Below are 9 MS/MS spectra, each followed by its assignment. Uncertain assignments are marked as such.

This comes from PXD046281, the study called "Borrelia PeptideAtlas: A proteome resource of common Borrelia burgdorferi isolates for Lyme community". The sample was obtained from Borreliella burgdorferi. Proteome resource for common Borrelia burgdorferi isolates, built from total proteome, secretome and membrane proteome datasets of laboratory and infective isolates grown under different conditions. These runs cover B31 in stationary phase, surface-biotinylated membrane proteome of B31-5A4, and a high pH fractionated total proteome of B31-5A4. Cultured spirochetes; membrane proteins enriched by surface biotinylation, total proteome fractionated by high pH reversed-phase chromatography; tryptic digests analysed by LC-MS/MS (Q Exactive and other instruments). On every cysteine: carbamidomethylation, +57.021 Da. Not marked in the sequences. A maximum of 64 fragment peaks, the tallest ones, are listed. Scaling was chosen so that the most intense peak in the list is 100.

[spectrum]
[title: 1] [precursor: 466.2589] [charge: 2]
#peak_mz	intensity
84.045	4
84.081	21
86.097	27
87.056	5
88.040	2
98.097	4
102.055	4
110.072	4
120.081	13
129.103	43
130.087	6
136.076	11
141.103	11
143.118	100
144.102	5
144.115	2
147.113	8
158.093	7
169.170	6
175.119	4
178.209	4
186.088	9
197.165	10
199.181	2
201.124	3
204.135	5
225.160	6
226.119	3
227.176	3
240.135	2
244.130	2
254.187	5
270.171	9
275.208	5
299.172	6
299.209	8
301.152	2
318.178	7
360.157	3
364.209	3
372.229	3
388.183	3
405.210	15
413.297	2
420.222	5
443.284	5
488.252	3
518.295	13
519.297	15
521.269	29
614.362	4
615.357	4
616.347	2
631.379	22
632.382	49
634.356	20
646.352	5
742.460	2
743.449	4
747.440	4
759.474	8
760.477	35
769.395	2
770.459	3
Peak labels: no ion series assigned
Top candidate: none found
Observed mass: 930.503 Da

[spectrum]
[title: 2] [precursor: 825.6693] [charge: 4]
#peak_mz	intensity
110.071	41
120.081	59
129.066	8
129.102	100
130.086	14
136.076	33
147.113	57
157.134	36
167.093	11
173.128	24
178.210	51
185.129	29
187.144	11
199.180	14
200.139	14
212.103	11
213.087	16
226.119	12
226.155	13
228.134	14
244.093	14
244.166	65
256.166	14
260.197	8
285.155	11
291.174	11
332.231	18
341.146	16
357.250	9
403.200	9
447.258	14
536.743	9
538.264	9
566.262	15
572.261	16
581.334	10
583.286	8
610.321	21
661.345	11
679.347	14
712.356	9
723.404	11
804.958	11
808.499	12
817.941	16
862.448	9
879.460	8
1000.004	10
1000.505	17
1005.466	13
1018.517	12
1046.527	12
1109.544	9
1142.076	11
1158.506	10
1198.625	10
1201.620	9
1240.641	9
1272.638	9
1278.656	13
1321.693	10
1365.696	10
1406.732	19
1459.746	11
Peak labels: no ion series assigned
Top candidate: not identified
Observed mass: 3298.648 Da

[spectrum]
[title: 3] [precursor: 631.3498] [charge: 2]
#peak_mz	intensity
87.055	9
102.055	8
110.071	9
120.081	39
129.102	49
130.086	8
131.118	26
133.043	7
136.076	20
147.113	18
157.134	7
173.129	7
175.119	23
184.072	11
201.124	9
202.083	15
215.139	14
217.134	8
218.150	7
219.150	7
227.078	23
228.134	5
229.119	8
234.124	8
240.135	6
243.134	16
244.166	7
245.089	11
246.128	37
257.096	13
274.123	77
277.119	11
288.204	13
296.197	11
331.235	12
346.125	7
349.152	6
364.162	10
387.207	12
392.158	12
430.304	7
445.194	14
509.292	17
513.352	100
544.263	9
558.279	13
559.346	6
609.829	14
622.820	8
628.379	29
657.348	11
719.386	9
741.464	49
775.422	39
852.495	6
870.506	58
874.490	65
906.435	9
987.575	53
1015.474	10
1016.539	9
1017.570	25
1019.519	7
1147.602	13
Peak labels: y1 +K = 147.113, y2 +A = 218.150, y3 +L = 331.235, y4 +V = 430.304, y5 +E = 559.346, y7 +SE = 775.422, y8 +V = 874.490, y9 +I = 987.575, y10 +C = 1147.602, b2 +IC = 274.123, b3 +I = 387.207, y1-H2O = 129.102, y1-NH3 = 130.086, y2-NH3 = 201.124, a2 = 246.128, internal-SEE = 346.125, internal-VSEE = 445.194, imm(E) = 102.055, imm(C(cam)) = 133.043
Top candidate: ICIVSEEVLAK picked at isotope +1 (99%)
PTMs: only the fixed ones | Monoisotopic mass: 1259.6795 Da | Explained intensity: 38% | Backbone bonds with an ion: 9 of 10 | Observed mass: 1260.685 Da (M+1 peak)

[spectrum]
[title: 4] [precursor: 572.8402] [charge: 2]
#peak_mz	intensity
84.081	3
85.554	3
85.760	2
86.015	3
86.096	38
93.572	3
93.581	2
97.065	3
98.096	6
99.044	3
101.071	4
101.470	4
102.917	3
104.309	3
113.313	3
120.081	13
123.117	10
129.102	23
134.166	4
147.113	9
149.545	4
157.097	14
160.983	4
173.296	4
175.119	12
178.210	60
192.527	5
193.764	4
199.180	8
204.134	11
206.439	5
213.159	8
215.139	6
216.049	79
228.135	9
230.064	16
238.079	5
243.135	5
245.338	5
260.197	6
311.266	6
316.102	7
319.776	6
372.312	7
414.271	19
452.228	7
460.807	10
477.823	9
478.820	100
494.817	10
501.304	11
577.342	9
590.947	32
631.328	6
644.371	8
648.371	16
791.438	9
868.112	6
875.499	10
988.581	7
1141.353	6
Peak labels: y1 +K = 147.113, y2 +G = 204.134, y4 +PI = 414.271, y5 +S = 501.304, y6 +F = 648.371, y8 +NL = 875.499, y9 +I = 988.581, y1-H2O = 129.102, imm(K-NH3) = 84.081, imm(L/I) = 86.096, imm(F) = 120.081
Top candidate: [+42.0106]-LINLFSPIGK picked at isotope +1 (90%)
PTMs: acetylation on the N-terminus | Monoisotopic mass: 1142.6699 Da | Explained intensity: 22% | Backbone bonds with an ion: 7 of 9 | Observed mass: 1143.666 Da (M+1 peak)

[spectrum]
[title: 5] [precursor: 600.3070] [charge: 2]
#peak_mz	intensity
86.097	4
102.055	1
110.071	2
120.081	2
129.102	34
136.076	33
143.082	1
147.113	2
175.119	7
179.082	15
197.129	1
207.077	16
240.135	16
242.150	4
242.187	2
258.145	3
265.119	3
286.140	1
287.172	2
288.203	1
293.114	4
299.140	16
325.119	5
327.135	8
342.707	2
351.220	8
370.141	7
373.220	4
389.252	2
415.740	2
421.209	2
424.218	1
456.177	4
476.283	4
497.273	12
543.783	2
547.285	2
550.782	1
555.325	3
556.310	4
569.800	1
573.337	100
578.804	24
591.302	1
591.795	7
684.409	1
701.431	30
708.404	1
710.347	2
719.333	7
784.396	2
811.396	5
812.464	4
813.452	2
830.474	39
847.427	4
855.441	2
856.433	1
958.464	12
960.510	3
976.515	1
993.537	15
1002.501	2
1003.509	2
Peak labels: y1 +R = 175.119, y2 +I = 288.203, y3 +T = 389.252, y4 +S = 476.283, y5 +P = 573.337, y5²⁺ = 287.172, y6 +K = 701.431, y6²⁺ = 351.220, y7 +E = 830.474, y7²⁺ = 415.740, y8 +Y = 993.537, y8²⁺ = 497.273, y5-H2O = 555.325, y5-NH3 = 556.310, y6-NH3 = 684.409, y6-NH3²⁺ = 342.707, y7-H2O = 812.464, y7-NH3 = 813.452, y8-NH3 = 976.515, precursor-NH3²⁺ = 591.302, internal-EK-H2O = 240.135, internal-EK = 258.145, internal-YE-CO = 265.119, internal-PST = 286.140, internal-YE = 293.114, internal-YEK = 421.209, imm(L/I) = 86.097, imm(E) = 102.055, imm(Y) = 136.076, precursor-NH3²⁺+i = 591.795
Top candidate: [+42.0106]-YYEKPSTIR picked at isotope +1 (90%)
PTMs: acetylation on the N-terminus | Monoisotopic mass: 1197.6030 Da | Explained intensity: 61% | Backbone bonds with an ion: 8 of 8 | Observed mass: 1198.599 Da (M+1 peak)

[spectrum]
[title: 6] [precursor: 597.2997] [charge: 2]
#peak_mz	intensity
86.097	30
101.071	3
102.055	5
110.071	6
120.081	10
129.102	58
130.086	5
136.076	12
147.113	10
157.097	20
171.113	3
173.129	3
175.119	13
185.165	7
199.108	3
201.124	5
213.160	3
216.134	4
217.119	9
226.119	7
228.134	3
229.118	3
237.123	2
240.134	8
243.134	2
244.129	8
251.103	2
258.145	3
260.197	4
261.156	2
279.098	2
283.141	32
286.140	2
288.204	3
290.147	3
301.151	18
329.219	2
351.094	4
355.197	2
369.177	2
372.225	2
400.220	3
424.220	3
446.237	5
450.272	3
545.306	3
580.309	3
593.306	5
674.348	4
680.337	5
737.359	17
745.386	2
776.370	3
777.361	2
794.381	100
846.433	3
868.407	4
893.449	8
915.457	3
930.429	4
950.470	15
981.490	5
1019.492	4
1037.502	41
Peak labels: y1 +R = 175.119, y2 +D = 290.147, y4 +GV = 446.237, y5 +F = 593.306, y6 +S = 680.337, y7 +G = 737.359, y8 +G = 794.381, y9 +V = 893.449, y10 +G = 950.470, y11 +S = 1037.502, b2 +[+42.0106]-IS = 243.134, y8-H2O = 776.370, y8-NH3 = 777.361, y11-H2O = 1019.492, internal-GV-CO = 129.102, internal-GV = 157.097, internal-SGV-H2O = 226.119, internal-SGV = 244.129, internal-SGVG = 301.151, imm(L/I) = 86.097, imm(F) = 120.081
Top candidate: [+42.0106]-ISGVGGSFGVDR picked at isotope +1 (90%)
PTMs: acetylation on the N-terminus | Monoisotopic mass: 1191.5884 Da | Explained intensity: 66% | Backbone bonds with an ion: 10 of 11 | Observed mass: 1192.585 Da (M+1 peak)

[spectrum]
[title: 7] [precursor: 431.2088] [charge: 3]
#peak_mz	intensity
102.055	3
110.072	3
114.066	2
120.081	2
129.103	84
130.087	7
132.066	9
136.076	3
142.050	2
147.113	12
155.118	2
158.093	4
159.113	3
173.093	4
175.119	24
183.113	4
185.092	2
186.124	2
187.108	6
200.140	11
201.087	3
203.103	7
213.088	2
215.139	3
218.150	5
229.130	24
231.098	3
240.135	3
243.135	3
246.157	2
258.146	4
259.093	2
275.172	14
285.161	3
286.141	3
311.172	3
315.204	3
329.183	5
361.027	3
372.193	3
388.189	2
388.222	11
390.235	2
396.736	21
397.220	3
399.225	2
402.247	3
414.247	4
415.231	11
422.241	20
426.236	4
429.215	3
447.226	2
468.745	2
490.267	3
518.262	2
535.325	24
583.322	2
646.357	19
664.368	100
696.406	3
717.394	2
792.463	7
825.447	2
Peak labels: no ion series assigned
Top candidate: no confident match
Observed mass: 1290.605 Da

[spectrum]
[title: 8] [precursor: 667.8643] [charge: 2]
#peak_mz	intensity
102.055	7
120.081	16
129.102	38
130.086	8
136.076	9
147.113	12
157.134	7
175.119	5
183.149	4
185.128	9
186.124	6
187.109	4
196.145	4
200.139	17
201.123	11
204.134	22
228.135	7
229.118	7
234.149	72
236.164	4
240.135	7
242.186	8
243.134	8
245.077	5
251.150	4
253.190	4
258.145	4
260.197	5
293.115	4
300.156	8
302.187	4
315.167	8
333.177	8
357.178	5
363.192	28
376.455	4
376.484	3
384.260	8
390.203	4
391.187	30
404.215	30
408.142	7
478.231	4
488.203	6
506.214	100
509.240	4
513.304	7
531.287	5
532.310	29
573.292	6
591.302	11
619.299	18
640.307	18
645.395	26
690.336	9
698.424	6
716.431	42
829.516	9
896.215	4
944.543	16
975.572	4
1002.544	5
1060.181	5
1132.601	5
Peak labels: no ion series assigned
Top candidate: unidentified
Observed mass: 1333.714 Da

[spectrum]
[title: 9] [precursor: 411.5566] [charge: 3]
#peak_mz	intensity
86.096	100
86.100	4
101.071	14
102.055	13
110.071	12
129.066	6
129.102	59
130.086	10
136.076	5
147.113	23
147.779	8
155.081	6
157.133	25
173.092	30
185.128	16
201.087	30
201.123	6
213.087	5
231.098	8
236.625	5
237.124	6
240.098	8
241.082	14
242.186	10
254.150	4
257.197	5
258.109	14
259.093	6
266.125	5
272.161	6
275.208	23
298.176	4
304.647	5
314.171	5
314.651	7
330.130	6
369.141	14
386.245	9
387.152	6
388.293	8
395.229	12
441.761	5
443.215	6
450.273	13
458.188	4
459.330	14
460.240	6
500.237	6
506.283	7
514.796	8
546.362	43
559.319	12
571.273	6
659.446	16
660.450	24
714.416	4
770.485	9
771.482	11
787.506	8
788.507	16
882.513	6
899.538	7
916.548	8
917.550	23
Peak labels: y1 +K = 147.113, y2 +K = 275.208, y3 +L = 388.293, y4 +A = 459.330, y5 +S = 546.362, y1-H2O = 129.102, y1-NH3 = 130.086, y2-H2O = 257.197, y9-H2O²⁺ = 514.796, a3 = 272.161, imm(L/I) = 86.096, imm(Q) = 101.071
Top candidate: AN[+0.9840]LMQQSALKK (80%); or anything else (20%)
Observed mass: 1231.648 Da